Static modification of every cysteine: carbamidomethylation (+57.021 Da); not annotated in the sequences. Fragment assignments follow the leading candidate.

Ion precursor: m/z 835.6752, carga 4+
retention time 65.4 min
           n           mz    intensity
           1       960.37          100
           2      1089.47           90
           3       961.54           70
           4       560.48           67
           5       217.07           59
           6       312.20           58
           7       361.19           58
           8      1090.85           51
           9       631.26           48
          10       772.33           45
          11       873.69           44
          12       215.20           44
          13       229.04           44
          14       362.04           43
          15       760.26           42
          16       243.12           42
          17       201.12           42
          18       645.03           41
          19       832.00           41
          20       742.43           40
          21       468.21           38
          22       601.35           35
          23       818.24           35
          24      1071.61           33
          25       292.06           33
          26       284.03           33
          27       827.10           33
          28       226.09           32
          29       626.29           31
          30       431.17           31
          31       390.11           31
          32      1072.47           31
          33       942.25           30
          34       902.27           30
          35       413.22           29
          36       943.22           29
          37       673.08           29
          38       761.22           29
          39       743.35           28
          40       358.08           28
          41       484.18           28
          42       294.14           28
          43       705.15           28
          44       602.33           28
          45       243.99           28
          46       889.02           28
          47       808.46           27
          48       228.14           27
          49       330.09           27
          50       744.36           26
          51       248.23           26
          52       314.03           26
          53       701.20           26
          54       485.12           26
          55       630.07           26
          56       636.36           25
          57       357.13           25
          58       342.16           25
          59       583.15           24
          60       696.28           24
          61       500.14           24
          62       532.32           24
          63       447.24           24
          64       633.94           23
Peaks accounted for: 248.23 -> y2 +TK; 361.19 -> y3 +L; 760.26 -> y7; 960.37 -> y9 +SL; 1089.47 -> y10 +E; 217.07 -> b2 +DT; 330.09 -> b3 +I; 431.17 -> b4 +T; 701.20 -> b13^2; 413.22 -> b4-H2O; 484.18 -> b5-H2O; 583.15 -> b6-H2O; 601.35 -> b6 or b11^2; 645.03 -> b12^2 or y6; 961.54 -> y9 iso1
Candidate: DTITAVDKLDESLTTEYQNLESLDNAVLTK
Certainty: 90%
Mods: none | Molecular formula: C143H235N35O56 | Calculated monoisotopic mass: 3338.6617 Da | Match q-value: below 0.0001 | From protein: Toxin YwqJ (ywqJ, P96722) | Observed mass: 3338.672 Da | Order taken from the database: D1-T2, A5-L13, T14-L20, S22-L23, D24-V27, T29-K30

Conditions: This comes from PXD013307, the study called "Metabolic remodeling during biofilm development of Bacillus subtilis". The biological source of the sample is Bacillus subtilis subsp. subtilis NCIB 3610 = ATCC 6051 = DSM 10. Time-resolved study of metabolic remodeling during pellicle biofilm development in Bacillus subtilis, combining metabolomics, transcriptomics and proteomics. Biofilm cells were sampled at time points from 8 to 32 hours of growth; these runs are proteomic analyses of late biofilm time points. Sample conditions: strain: NCIB 3610; material: pellicle biofilm cells; time: 28 h. The enzyme used for digestion was trypsin. The method of fragmentation was HCD. Fragments were measured at unit resolution, so match them within 0.5 m/z.